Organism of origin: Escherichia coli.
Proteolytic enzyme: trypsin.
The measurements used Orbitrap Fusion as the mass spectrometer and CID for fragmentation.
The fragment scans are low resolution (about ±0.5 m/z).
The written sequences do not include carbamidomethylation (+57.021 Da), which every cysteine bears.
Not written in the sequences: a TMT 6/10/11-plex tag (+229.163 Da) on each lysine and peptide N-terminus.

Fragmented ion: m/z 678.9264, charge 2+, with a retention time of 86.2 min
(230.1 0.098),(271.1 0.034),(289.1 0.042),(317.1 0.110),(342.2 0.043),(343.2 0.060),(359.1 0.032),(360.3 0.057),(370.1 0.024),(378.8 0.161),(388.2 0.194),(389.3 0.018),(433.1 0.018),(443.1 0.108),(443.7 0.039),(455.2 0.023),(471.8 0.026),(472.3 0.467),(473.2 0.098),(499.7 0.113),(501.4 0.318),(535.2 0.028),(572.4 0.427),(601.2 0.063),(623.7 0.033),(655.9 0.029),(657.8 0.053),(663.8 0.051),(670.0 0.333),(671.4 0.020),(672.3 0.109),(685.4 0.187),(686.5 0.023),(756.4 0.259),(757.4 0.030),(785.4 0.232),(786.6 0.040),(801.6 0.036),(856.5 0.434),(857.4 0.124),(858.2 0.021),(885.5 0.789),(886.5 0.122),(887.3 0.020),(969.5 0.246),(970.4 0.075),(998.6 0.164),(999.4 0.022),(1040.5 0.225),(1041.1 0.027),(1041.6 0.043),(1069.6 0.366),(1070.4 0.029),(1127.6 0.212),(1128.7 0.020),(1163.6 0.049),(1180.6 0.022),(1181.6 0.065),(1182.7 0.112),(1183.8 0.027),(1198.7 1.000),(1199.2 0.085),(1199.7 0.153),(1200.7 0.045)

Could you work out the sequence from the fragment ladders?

Precursor at m/z 678.9264 and 2+, hence neutral mass 1355.838 Da.

The y ions, taken from the C-terminus, build up from water plus a proton (19.018):
y ion 359.1: +340.1 = residues not identified by this step
y ion 472.3: +113.2 = L/I
y ion 672.3: +200.0 = possibly A + E, or L/I + S, or T + V (order not shown)
y ion 785.4: +113.1 = L/I
y ion 856.5: +71.1 = A
y ion 969.5: +113.0 = L/I
y ion 1040.5: +71.0 = A
Interval from the last y ion to the full peptide (MH+): 316.3 = S with the terminal +229.16

Starting from a proton (1.007), the b series reads from the N-terminus:
b1 317.1: +316.1 = S with the terminal +229.16
b2 388.2: +71.1 = A
b3 501.4: +113.2 = L/I
b4 572.4: +71.0 = A
b5 685.4: +113.0 = L/I
b6 756.4: +71.0 = A
b7 885.5: +129.1 = E
b8 998.6: +113.1 = L/I
b9 1069.6: +71.0 = A
b10 1182.7: +113.1 = L/I
Between the last b ion and the whole peptide (MH+ - H2O): 156.1 = R

The matched peptide is SALALAELAIR, calculated mass 1355.834 Da. The steps do not tell L from I, so the letters chosen there are not shown by the ladders.

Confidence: 99%
Identified fragments: y3 (359.1) | y4 (472.3) | y6 (672.3) | y7 (785.4) | y8 (856.5) | y9 (969.5) | y10 (1040.5) | b1 (317.1) | b2 (388.2) | b3 (501.4) | b4 (572.4) | b5 (685.4) | b6 (756.4) | b7 (885.5) | b8 (998.6) | b9 (1069.6) | b10 (1182.7) | y2-NH3 (271.1) | y3-NH3 (342.2) | y4-NH3 (455.2) | b2-H2O (370.1) | a1 (289.1) | a2 (360.3) | precursor-H2O(2+) (670.0) | b2 M+1 (389.3) | b5 M+1 (686.5) | b6 M+1 (757.4) | y7 M+1 (786.6) | y8 M+1 (857.4) | b7 M+1 (886.5) | y9 M+1 (970.4) | b8 M+1 (999.4) | b10 M+1 (1183.8)